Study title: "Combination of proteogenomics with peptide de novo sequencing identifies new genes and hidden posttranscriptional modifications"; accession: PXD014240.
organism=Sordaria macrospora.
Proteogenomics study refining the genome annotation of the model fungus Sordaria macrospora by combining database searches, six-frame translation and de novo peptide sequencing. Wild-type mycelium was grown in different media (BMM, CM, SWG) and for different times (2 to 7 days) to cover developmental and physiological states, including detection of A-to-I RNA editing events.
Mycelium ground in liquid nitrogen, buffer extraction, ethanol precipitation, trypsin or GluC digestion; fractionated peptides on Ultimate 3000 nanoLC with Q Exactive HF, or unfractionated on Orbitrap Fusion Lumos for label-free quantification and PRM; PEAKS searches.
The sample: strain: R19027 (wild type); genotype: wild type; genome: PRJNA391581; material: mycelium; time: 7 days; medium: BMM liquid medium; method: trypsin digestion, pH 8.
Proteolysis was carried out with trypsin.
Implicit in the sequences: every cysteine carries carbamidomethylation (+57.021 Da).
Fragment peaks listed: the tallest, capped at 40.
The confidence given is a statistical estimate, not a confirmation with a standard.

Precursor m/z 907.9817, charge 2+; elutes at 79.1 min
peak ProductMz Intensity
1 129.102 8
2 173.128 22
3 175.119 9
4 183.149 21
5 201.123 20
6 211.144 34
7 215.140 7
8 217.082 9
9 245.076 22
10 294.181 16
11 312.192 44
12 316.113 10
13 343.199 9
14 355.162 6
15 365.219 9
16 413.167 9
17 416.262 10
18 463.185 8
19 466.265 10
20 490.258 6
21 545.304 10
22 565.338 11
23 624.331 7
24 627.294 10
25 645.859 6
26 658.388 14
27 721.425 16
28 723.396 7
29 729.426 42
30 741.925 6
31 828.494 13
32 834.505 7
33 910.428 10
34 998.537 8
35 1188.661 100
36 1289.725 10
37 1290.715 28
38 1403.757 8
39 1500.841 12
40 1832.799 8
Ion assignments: 365.219 is y3+ +FAK; 466.265 is y4+ +T; 565.338 is y5+ +V; 721.425 is y7+ +GV; 834.505 is y8+ +L; 1188.661 is y11+ +PEQ; 1289.725 is y12+ +T; 245.076 is b2+ +DE; 316.113 is b3+ +A; 413.167 is b4+ +P; 627.294 is b6+ +LT; 129.102 is y1-H2O+; 201.123 is y2-NH3+; 741.925 is y14-NH3++; 217.082 is a2+; 183.149 is internal PL-CO; 211.144 is internal PL; 215.140 is internal LT; 294.181 is internal PLT-H2O; 312.192 is internal PLT; 355.162 is internal PEQ; 624.331 is internal PEQLGV
Proposed peptide: DEAPLTPEQLGVVTFAK (high, 99%)
Mods: none | Protein's organism: Sordaria macrospora